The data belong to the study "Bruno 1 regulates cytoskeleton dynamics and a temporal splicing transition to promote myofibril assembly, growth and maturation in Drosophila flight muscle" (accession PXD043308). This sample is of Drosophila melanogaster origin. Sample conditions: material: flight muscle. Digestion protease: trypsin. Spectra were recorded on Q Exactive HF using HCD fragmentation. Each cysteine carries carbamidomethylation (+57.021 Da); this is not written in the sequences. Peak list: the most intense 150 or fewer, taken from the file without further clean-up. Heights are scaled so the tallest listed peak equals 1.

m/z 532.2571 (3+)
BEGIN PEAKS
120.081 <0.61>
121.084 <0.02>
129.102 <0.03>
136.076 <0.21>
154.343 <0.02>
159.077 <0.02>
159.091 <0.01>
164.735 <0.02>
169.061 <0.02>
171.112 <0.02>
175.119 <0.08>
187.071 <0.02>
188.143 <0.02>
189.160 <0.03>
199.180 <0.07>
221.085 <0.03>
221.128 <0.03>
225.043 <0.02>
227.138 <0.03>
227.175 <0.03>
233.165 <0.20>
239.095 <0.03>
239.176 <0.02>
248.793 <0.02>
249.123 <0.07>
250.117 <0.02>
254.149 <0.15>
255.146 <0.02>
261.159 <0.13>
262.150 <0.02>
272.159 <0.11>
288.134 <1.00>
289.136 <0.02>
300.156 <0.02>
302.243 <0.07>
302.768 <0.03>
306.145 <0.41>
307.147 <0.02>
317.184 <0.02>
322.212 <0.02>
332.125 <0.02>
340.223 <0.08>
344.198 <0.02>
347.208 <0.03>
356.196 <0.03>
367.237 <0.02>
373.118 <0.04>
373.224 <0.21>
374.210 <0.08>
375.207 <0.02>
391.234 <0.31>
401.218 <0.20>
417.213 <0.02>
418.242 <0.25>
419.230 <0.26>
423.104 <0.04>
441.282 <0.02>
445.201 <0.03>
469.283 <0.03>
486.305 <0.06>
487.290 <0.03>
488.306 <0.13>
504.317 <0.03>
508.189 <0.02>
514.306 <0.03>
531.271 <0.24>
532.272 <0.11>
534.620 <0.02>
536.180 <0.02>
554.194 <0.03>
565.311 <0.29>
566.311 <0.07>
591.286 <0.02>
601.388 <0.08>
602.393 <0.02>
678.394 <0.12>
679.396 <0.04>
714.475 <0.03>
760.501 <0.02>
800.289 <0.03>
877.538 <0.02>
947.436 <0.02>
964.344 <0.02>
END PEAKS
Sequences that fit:
1. EM[Oxidation]NYYTVLFGVSR | almost certain, 98%
Modified residues: oxidation on M2 | Chemical formula: C72H107N17O22S | Calculated mass: 1593.7497 Da | Precursor mass error: -0.2 ppm | Matched intensity: 29% | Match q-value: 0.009 | Neutral mass: 1593.749 Da | Order not fixed by the main ion series: E1-Y4, Y5-V7, G10-V11
Matched peaks:
* 120.081 = immonium F
* 121.084 = immonium F iso1
* 136.076 = immonium Y
* 175.119 = y1
* 262.150 = y2
* 344.198 = y3-NH3
* 373.118 = b3-H2O
* 401.218 = y4-NH3
* 418.242 = y4
* 536.180 = b4-H2O
* 554.194 = b4
* 565.311 = y5
* 566.311 = y5 iso1
* 678.394 = y6
* 679.396 = y6 iso1
* 800.289 = b6-H2O